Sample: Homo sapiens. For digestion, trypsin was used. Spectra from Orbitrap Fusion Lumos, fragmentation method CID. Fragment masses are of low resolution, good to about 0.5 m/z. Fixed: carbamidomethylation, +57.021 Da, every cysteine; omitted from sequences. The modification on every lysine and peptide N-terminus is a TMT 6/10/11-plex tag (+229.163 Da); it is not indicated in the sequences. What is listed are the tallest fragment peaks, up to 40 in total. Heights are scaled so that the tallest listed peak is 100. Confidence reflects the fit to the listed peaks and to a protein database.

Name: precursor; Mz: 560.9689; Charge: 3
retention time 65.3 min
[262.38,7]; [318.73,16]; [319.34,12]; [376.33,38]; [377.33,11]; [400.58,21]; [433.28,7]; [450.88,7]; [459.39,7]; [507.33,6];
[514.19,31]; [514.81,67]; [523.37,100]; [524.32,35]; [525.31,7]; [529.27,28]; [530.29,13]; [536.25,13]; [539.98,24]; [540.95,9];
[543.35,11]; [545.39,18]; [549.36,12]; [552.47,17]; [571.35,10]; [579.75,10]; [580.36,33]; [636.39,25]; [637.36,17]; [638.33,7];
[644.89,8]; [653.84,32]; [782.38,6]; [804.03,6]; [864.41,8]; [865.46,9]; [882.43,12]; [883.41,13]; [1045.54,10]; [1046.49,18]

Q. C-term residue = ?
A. Lysine (K).

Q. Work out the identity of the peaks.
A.
262.38 → y2^2
318.73 → y3^2
376.33 → y1
377.33 → y1 isotope
400.58 → y4^2
450.88 → y5^2
514.19 → b7-H2O^2
523.37 → y2
524.32 → y2 isotope
579.75 → b8^2
636.39 → y3
782.38 → y4-NH3
864.41 → b6-H2O
882.43 → b6
1045.54 → b7

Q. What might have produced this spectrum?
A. AYTSETYLM(ox)K (0.99)

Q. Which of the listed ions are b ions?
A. b6, b7 and b8.

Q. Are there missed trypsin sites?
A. None present.

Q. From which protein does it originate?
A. Zinc finger protein 384 (ZNF384, Q8TF68), residues 441 to 450 (shared; other genes: 1).

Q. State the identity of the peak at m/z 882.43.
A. The ion b6 accounts for m/z 882.43: the first 6 residues (AYTSET), charge 1+.